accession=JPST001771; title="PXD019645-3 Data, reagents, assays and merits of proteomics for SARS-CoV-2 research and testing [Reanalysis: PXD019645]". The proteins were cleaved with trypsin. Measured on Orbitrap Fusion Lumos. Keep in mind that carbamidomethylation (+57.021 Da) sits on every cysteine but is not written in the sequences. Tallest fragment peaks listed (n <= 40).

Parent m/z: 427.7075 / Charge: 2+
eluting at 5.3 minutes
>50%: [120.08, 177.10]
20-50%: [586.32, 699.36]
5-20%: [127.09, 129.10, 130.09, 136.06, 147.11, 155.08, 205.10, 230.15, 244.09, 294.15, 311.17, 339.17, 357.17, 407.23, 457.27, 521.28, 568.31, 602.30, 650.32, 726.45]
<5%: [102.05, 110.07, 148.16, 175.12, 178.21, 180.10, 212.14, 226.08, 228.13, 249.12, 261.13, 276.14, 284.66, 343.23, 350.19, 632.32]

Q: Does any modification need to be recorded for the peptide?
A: Yes, this peptide carries oxidation on M6.

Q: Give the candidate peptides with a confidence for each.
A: GFENIM(ox)K
Probability: 0.99
Next best: none

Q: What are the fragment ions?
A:
147.11 → y1
294.15 → y2
407.23 → y3
521.28 → y4
650.32 → y5
205.10 → b2
129.10 → y1-H2O
130.09 → y1-NH3
230.15 → y2-CH4SO
343.23 → y3-CH4SO
457.27 → y4-CH4SO
586.32 → y5-CH4SO
177.10 → a2
226.08 → int(EN-H2O)
228.13 → int(NI)
244.09 → int(EN)
261.13 → int(IM(ox))
339.17 → int(ENI-H2O)
357.17 → int(ENI)
102.05 → imm(E)
120.08 → imm(F)

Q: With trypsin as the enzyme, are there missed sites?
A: No, none.

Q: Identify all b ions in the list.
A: b2.